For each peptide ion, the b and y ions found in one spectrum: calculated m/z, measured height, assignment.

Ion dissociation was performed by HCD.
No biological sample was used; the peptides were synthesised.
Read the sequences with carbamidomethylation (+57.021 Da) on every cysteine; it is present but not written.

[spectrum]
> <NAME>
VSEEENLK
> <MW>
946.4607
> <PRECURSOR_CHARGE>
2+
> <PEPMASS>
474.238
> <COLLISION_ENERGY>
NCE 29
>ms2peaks
147.113; 6.0 "y1"
187.108; 13.0 "b2"
260.197; 4.0 "y2"
374.240; 6.0 "y3"
424.703; 2.0 "y7^2"
503.282; 10.0 "y4"
632.325; 21.0 "y5"
761.368; 44.0 "y6"
848.400; 100.0 "y7"

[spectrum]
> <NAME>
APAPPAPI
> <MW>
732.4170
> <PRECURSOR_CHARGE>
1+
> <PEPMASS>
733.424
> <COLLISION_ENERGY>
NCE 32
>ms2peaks
169.097; 10.0 "b2"
229.155; 13.0 "y2"
240.134; 3.0 "b3"
337.187; 26.0 "b4"
397.245; 7.0 "y4"
434.240; 5.0 "b5"
494.297; 100.0 "y5"
505.277; 24.0 "b6"
565.334; 3.0 "y6"
662.387; 2.0 "y7"

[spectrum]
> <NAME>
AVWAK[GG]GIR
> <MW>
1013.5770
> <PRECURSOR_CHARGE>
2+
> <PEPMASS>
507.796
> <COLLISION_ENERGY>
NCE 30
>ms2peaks
171.113; 19.0 "b2"
175.119; 19.0 "y1"
288.203; 5.0 "y2"
294.185; 3.0 "y4^2"
345.224; 26.0 "y3"
357.192; 12.0 "b3"
422.743; 95.0 "y6^2"
428.229; 5.0 "b4"
472.277; 5.0 "y7^2"
587.362; 37.0 "y4"
658.399; 69.0 "y5"
670.367; 7.0 "b5"
844.479; 100.0 "y6"

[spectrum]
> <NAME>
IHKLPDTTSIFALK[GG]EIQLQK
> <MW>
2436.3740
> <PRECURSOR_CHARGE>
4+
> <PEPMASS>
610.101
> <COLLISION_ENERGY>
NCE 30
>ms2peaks
127.087; 1.0 "b3^3"
147.113; 48.0 "y1"
197.132; 7.0 "b5^3"
251.150; 42.0 "b2"
275.171; 27.0 "y2"
295.195; 2.0 "b5^2"
315.203; 2.0 "y5^2"
352.708; 22.0 "b6^2"
379.245; 10.0 "b3"
388.255; 42.0 "y3"
403.232; 11.0 "b7^2"
453.756; 11.0 "b8^2"
492.329; 20.0 "b4"
497.272; 38.0 "b9^2"
500.793; 46.0 "y7^2"
516.314; 50.0 "y4"
553.814; 55.0 "b10^2"
557.335; 45.0 "y8^2"
560.654; 4.0 "b14^3"
592.854; 22.0 "y9^2"
603.668; 7.0 "b15^3"
627.348; 38.0 "b11^2"
629.398; 54.0 "y5"
641.363; 6.0 "b16^3"
649.358; 12.0 "y16^3"
662.867; 65.0 "b12^2"
666.388; 35.0 "y10^2"
704.409; 8.0 "b6"
719.409; 28.0 "b13^2"
722.930; 8.0 "y11^2"
758.441; 100.0 "y6"
766.446; 12.0 "y12^2"
775.437; 11.0 "y19^3"
805.457; 7.0 "b7"
816.970; 6.0 "y13^2"
840.478; 4.0 "b14^2"
867.493; 4.0 "y14^2"
904.999; 8.0 "b15^2"
906.504; 7.0 "b8"
961.541; 4.0 "b16^2"
973.533; 8.0 "y16^2"
993.536; 10.0 "b9"
1000.579; 43.0 "y7"
1025.570; 4.0 "b17^2"
1106.620; 5.0 "b10"
1113.663; 12.0 "y8"
1184.700; 8.0 "y9"
1324.726; 4.0 "b12"